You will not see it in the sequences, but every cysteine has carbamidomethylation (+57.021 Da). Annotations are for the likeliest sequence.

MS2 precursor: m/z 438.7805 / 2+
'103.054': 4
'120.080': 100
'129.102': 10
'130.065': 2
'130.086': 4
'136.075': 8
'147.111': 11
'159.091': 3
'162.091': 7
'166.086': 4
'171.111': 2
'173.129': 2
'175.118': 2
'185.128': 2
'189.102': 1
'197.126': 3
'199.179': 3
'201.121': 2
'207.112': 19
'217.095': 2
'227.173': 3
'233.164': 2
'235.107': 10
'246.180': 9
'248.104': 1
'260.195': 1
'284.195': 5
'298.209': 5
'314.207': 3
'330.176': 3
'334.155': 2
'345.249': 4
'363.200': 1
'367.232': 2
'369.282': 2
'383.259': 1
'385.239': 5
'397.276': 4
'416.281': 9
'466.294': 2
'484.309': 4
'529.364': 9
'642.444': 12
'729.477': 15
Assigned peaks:
120.080	imm. F
129.102	y1-H2O
130.086	y1-NH3
147.111	y1
171.111	AV internal
185.128	LA internal
199.179	LL-CO internal
201.121	SL internal
207.112	a2
217.095	b2-H2O
227.173	LL internal
235.107	b2
246.180	y2
284.195	LAV internal
298.209	LLA internal
330.176	b3-H2O
345.249	y3
383.259	LAVV internal
385.239	SLLA internal
397.276	LLAV internal
416.281	y4
529.364	y5
642.444	y6
729.477	y7
Leading candidate: FSLLAVVK
Match confidence: 0.99
Modified residues: none | Elemental formula: C43H73N9O10 | Matched intensity: 81% | Bond coverage: 7 of 7 | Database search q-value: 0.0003 | Observed mass: 875.546 Da | Stretches of unproven order: none

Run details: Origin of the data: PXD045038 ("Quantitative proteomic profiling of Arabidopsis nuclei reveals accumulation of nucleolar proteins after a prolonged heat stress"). Taxon: Arabidopsis thaliana. Recorded for this sample: strain: Col-0; material: seedling nuclei; time: 15-day-old seedlings; medium: MS medium with 1% sucrose; extract: nuclear protein extract. Cleavage enzyme: trypsin. Spectra from Q Exactive Plus.